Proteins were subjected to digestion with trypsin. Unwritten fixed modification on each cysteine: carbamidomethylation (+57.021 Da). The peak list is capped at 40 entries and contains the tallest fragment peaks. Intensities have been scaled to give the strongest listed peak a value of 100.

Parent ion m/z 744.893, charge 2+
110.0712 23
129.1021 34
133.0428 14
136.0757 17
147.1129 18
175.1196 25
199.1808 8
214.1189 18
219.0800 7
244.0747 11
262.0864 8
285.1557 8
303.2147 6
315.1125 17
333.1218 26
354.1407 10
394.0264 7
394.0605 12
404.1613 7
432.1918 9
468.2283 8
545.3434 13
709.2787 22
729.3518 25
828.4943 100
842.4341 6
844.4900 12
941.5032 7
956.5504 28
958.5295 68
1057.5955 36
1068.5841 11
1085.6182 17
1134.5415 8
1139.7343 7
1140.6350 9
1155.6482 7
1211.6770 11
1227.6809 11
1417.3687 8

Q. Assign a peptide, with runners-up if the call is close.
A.
1. VNAM(+15.99)VNVAEELKR 99%

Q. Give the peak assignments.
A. y_1+ (175.12), b_2+ (214.12), b_3+ (285.16), y_2+ (303.21), internal NAM(+15.99) (333.12), b_4+ (432.19), y_4+ (545.34), y_7+ (844.49), y_8-NH3+ (941.50), y_8+ (958.53), y_9+ (1057.60), y_10-CH4SO+ (1140.64), y_11-CH4SO+ (1211.68)

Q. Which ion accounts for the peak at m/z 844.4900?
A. For m/z 844.4900, the assignment is y_7+: the last 7 residues (VAEELKR), charge 1+.

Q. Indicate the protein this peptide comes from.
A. Spectrin beta chain (A0A3Q0KNV9), residues 477 to 489.

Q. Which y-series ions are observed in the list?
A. y1, y2, y4, y7, y8 and y9.